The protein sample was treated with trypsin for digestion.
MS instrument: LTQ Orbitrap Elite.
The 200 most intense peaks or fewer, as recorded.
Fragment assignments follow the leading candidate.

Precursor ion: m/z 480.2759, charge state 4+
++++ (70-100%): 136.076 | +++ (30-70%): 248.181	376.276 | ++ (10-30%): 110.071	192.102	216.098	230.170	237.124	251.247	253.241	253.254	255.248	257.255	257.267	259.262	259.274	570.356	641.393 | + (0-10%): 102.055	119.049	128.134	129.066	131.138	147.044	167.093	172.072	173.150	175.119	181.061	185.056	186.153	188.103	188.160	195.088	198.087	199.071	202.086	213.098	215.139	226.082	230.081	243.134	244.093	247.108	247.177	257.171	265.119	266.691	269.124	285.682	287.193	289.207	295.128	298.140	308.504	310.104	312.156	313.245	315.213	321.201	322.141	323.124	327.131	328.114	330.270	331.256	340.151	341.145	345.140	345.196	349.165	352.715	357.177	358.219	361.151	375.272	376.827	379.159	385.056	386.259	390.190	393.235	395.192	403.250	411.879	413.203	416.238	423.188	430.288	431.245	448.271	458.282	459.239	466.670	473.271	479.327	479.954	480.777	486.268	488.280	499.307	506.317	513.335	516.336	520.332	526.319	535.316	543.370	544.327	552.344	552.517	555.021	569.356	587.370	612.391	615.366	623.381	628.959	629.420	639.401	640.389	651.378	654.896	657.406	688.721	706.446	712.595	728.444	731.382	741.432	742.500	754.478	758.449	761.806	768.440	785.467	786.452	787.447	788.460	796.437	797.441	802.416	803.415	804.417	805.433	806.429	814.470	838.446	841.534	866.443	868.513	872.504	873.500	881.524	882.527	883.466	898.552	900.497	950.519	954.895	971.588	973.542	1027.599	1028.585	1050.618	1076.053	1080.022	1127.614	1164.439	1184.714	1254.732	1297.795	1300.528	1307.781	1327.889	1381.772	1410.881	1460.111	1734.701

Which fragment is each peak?
| m/z | ion |
|---|---|
| 376.276 | y1 |
| 513.335 | y2 |
| 257.171 | y2++ |
| 570.356 | y3 |
| 285.682 | y3++ |
| 641.393 | y4 |
| 321.201 | y4++ |
| 754.478 | y5 |
| 868.513 | y6 |
| 393.235 | b1 |
| 552.344 | y3-H2O |
| 623.381 | y4-H2O |
| 1050.618 | y8-H2O |
| 327.131 | internal-TNE-H2O |
| 345.140 | internal-TNE |
| 357.177 | internal-NEL |
| 102.055 | Imm-E |
| 110.071 | Imm-H |
| 136.076 | Imm-Y |
| 230.170 | cleaved tag |
| 128.134 | reporter ion |
| 131.138 | reporter ion |

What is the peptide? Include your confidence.
(tmt)-YTNELISNIAGHK(tmt) - 0.99